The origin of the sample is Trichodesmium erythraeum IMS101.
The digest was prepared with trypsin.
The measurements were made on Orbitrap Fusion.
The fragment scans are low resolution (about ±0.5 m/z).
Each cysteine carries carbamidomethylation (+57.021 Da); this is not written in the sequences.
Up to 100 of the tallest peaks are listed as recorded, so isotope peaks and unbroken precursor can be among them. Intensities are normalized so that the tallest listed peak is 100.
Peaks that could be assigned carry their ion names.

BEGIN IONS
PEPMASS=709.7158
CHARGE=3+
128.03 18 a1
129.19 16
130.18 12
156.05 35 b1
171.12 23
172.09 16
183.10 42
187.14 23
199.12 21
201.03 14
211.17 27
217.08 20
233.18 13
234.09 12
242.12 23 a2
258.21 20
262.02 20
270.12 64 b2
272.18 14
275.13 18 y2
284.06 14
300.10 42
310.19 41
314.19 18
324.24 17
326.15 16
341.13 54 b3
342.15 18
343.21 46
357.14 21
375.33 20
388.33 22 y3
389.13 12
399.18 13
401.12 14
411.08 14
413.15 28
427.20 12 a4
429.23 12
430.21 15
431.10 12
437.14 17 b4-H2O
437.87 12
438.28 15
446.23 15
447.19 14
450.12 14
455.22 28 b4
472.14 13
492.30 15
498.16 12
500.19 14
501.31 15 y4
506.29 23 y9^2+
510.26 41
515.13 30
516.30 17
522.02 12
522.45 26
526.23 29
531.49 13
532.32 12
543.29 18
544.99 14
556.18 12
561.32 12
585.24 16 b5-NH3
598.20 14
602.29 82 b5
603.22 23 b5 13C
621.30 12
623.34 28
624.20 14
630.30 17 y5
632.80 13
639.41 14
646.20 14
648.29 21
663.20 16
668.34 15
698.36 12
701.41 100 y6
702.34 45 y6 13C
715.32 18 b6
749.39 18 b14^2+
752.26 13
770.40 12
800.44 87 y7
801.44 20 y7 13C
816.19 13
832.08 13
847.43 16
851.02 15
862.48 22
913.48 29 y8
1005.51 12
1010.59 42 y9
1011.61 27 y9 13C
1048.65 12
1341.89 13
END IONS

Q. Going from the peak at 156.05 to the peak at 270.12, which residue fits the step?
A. The spacing comes out at 114.07. That corresponds to asparagine (N), residue mass 114.04.

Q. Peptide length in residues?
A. Residues: 19.

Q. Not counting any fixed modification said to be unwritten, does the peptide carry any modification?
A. Yes, record acetylation on the N-terminus.

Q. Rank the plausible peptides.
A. [Acetyl]-INANFLADTDPLVAEIIQK - 99%

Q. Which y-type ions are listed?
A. y2, y3, y4, y5, y6, y7, y8 and y9.

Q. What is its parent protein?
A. Serine hydroxymethyltransferase (glyA, Q111H1), residues 2 to 20.

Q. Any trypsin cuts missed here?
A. Zero missed sites.